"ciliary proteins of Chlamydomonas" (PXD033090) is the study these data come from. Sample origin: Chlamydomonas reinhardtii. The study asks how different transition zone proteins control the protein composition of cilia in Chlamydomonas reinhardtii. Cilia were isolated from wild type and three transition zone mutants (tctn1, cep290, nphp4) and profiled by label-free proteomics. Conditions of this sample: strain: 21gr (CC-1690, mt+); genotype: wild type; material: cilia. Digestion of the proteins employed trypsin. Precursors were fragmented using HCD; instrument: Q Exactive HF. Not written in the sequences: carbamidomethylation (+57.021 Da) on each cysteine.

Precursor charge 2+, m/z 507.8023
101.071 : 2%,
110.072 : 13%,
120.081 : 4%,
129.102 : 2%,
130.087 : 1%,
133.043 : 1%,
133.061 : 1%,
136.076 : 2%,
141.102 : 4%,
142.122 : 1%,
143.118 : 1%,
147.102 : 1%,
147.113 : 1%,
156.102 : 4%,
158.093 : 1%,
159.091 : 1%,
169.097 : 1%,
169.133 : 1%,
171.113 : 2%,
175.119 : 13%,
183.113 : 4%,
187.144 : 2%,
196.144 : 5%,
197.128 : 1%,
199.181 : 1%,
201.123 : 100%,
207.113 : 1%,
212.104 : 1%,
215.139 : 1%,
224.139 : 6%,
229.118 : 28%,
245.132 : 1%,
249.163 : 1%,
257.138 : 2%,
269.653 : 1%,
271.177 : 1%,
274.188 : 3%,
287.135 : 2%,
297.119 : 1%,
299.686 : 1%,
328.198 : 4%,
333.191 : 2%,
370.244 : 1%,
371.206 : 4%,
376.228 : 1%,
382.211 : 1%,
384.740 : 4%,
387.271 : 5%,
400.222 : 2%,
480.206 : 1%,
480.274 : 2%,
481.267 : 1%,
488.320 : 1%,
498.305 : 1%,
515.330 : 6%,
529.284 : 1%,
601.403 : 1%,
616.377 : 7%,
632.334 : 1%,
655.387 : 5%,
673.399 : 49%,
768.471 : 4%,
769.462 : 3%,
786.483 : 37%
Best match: DILGTQLVR
Certainty: near certain
Modifications: none
Chemical formula: C44H79N13O14
Theoretical neutral mass: 1013.5869 Da
Mass error: +3.1 ppm
Neutral mass: 1013.590 Da
Stretches of unproven order: D1-I2
Interpreted peaks: Imm-Q (101.071); internal LG-CO (143.118); y1-NH3 (158.093); internal LG (171.113); y1 (175.119); a2 (201.123); b2 (229.118); y2 (274.188); internal GTQ (287.135); y5-H2O^2 (299.686); y6-H2O^2 (328.198); y3-NH3 (370.244); y7-H2O^2 (384.740); y3 (387.271); internal LGTQ (400.222); y4-NH3 (498.305); y4 (515.330); y5 (616.377); y6-H2O (655.387); y6 (673.399); y7-H2O (768.471); y7-NH3 (769.462); y7 (786.483)